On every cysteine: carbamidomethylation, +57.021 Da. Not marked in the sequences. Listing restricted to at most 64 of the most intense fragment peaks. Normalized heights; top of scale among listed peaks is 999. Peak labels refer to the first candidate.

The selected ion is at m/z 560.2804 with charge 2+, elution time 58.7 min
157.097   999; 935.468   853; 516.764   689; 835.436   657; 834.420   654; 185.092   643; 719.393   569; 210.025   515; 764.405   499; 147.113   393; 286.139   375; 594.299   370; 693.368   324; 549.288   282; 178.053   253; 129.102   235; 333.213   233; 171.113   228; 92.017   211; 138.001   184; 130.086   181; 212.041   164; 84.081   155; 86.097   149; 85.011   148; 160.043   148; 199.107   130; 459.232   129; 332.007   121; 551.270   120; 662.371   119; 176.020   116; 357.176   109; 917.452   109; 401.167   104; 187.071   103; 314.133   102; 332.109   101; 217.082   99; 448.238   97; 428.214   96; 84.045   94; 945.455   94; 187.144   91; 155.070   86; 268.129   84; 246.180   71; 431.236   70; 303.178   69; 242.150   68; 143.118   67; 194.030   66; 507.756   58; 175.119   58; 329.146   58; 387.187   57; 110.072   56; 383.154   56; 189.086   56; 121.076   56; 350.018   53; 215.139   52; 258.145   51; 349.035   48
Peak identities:
  157.097 a2
  935.468 y9
  516.764 y10 2+
  834.420 y8
  185.092 b2
  719.393 y7
  147.113 y1
  286.139 b3
  549.288 y5
  129.102 y1-H2O
  333.213 y3
  171.113 int GL
  130.086 y1-NH3
  84.081 K-NH3 immonium
  86.097 L/I immonium
  199.107 int PT
  459.232 y9-H2O 2+
  551.270 parent-H2O 2+
  662.371 y6
  917.452 y9-H2O
  401.167 b4
  314.133 int PTD
  217.082 int TD
  448.238 y4
  187.144 int LT-CO
  268.129 b3-H2O
  246.180 y2
  143.118 int GL-CO
  507.756 y10-H2O 2+
  387.187 int TDGL
  383.154 b4-H2O
  189.086 int TD-CO
  215.139 int LT
  258.145 a3
Assignment: SPTDGLTDSVK
Assignment confidence: very high
Not ruled out: n/a
Elemental formula: C46H78N12O20
Theoretical neutral mass: 1118.5455 Da
Precursor error: +0.6 ppm
Cleavages seen: 10 of 10
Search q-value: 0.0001
Precursor neutral mass: 1118.546 Da
Residues whose order the peaks leave open: none

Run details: The sample was obtained from Drosophila melanogaster. Enzymatic digestion was performed using trypsin. For these measurements the instrument was Q Exactive.